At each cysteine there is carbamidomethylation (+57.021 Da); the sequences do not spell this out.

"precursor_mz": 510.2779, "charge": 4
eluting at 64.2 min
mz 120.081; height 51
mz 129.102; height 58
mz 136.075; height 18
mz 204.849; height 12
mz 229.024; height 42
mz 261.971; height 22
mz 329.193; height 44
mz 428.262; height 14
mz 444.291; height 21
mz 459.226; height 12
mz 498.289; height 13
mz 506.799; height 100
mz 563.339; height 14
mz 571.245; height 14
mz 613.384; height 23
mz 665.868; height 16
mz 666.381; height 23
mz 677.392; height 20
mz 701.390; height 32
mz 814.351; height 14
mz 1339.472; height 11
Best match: KNSEPEEVIPSRLDIRVG
Probability: 90%
Mods: none
Theoretical neutral mass: 2037.0855 Da
Precursor error: -1.5 ppm
Share of listed intensity explained: 34%
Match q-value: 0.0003
Protein's organism: Homo sapiens
Stretches of unproven order: K1-E4, P5-E6, P10-D14, I15-G18
Interpreted peaks:
mz 120.081; height 51; ion unassigned
mz 129.102; height 58; ion unassigned
mz 136.075; height 18; ion unassigned
mz 204.849; height 12; ion unassigned
mz 229.024; height 42; ion unassigned
mz 261.971; height 22; ion unassigned
mz 329.193; height 44; ion unassigned
mz 428.262; height 14; ion unassigned
mz 444.291; height 21; ion y4
mz 459.226; height 12; ion b4
mz 498.289; height 13; ion y9-NH3++
mz 506.799; height 100; ion y9++
mz 563.339; height 14; ion y10++
mz 571.245; height 14; ion unassigned
mz 613.384; height 23; ion unassigned
mz 665.868; height 16; ion unassigned
mz 666.381; height 23; ion unassigned
mz 677.392; height 20; ion y12++
mz 701.390; height 32; ion unassigned
mz 814.351; height 14; ion b7
mz 1339.472; height 11; ion unassigned

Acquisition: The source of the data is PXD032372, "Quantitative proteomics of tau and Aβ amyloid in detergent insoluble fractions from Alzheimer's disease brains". This sample is of Homo sapiens origin. Experimental condition: material: frontal cortex; clinical group: Alzheimer's disease. Enzyme: Lys-N. Mass spectrometer Orbitrap Eclipse, fragmentation HCD.